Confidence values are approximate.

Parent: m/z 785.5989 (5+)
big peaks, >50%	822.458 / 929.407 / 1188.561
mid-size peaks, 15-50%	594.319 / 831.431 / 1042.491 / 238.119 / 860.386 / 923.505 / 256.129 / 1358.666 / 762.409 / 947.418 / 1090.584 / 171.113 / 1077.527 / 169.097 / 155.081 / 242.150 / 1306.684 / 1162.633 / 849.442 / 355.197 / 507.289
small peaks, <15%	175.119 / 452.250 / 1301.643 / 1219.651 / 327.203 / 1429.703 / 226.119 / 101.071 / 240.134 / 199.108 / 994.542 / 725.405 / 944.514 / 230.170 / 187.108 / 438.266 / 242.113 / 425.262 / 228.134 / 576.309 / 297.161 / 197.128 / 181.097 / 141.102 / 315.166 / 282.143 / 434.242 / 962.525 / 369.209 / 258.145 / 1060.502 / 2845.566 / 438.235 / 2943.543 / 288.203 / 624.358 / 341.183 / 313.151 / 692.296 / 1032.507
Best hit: [TMT6plex]-AHS[Phospho]SPASLQLGAVS[Phospho]PGTLTPTGVVSGPAATPTAQHLR - unlikely, 35%; or [TMT6plex]-AHSS[Phospho]PASLQLGAVS[Phospho]PGTLTPTGVVSGPAATPTAQHLR - unlikely, 30%; or [TMT6plex]-AHS[Phospho]SPASLQLGAVSPGTLT[Phospho]PTGVVSGPAATPTAQHLR - unlikely, 10%; or [TMT6plex]-AHSS[Phospho]PASLQLGAVSPGTLT[Phospho]PTGVVSGPAATPTAQHLR - unlikely, 10%
Positional isomers that this scan does not fully resolve.
Source protein: Transcriptional coactivator YAP1 (YAP1, P46937) | Residues: 125-161 | Taxon: Homo sapiens | Precursor neutral mass: 3922.958 Da
Fragment ions (best match):
101.071: imm(Q)
141.102: int. PA-CO
155.081: int. PG
169.097: int. PA
171.113: int. LG
175.119: y1
181.097: int. TP-H2O
187.108: int. VS
199.108: int. TP
226.119: int. GPA
228.134: int. GAV
230.170: whole tag
238.119: int. SPA-H2O
240.134: int. PAA
242.113: int. SGP
242.150: int. LQ
256.129: int. SPA
258.145: int. TGV
288.203: y2
313.151: int. SGPA
341.183: int. VSGP
355.197: int. PTGV
425.262: y3
438.235: int. PAATP
438.266: b2
507.289: b3-H3PO4
594.319: b4-H3PO4
624.358: y5
692.296: b4
725.405: y6
762.409: b6-H3PO4
822.458: y7
849.442: b7-H3PO4
860.386: b6
923.505: y8
929.407: b7-H2O
947.418: b7
962.525: b8-H3PO4
994.542: y9
1032.507: a8
1042.491: b8-H2O
1060.502: b8
1090.584: b9-H3PO4
1162.633: y11
1188.561: b9
1219.651: y12
1301.643: b10
1306.684: y13
1358.666: b11
1429.703: b12

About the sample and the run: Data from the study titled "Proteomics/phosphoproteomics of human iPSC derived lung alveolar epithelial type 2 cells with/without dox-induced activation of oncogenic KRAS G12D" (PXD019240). The sample material stems from Homo sapiens. Recorded for this sample: strain: iPSC line with NKX2-1 GFP and SFTPC tdTomato reporters; material: iPSC-derived alveolar epithelial type 2 cells; genotype: doxycycline-inducible KRAS G12D in AAVS1; extract: phosphopeptide enrichment; tmt mix: doxycycline vs vehicle. The digest was prepared with trypsin. Measured on Q Exactive HF-X. The software merged each recognised isotope cluster into one peak at charge 1.